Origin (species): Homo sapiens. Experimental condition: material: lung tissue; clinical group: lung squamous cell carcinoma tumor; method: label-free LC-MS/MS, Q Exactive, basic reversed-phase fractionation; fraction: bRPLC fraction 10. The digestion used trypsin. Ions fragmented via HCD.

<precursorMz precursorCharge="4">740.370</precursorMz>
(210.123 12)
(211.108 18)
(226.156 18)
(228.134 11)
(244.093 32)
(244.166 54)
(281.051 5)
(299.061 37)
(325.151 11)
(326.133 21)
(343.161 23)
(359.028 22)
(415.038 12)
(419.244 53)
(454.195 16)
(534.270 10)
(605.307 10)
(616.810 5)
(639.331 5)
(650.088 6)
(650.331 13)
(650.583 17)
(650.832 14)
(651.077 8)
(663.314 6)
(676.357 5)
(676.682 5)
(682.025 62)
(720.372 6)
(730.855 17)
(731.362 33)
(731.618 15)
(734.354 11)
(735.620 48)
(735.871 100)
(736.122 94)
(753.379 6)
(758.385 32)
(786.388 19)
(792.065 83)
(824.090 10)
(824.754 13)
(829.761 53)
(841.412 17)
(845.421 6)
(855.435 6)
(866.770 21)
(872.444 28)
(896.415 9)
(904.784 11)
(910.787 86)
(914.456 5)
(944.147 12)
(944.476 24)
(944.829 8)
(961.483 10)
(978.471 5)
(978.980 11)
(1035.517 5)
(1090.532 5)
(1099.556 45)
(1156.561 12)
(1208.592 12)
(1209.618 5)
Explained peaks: y3(2+) 210.123 | b2-NH3 211.108 | b2 228.134 | b3-H2O 325.151 | b3-NH3 326.133 | b3 343.161 | y3 419.244 | b4-H2O 454.195 | y4 534.270 | y10(2+) 616.810 | y16(3+) 639.331 | y5 663.314 | b12-H2O(2+) 676.357 | y17(3+) 682.025 | y18(3+) 720.372 | y12(2+) 730.855 | y6 734.354 | precursor-H2O(4+) 735.871 | precursor-NH3(4+) 736.122 | y19(3+) 758.385 | y13-H2O(2+) 786.388 | y20(3+) 792.065 | y21(3+) 829.761 | b15-NH3(2+) 855.435 | y15-NH3(2+) 914.456 | y24(3+) 944.147 | y24(3+) 13C 944.476 | y8 961.483
Call: QVDQ[Deamidated]LTNDKARVEVERDNLAEDIMR 30% or QVDQLTN[Deamidated]DKARVEVERDNLAEDIMR 30% or QVDQLTNDKARVEVERDN[Deamidated]LAEDIMR 20% or QVDQLTNDKARVEVERDNLAEDIMR picked at isotope +1 15%
Protein: Vimentin (VIM, P08670)
Species: Homo sapiens
Precursor neutral mass: 2957.451 Da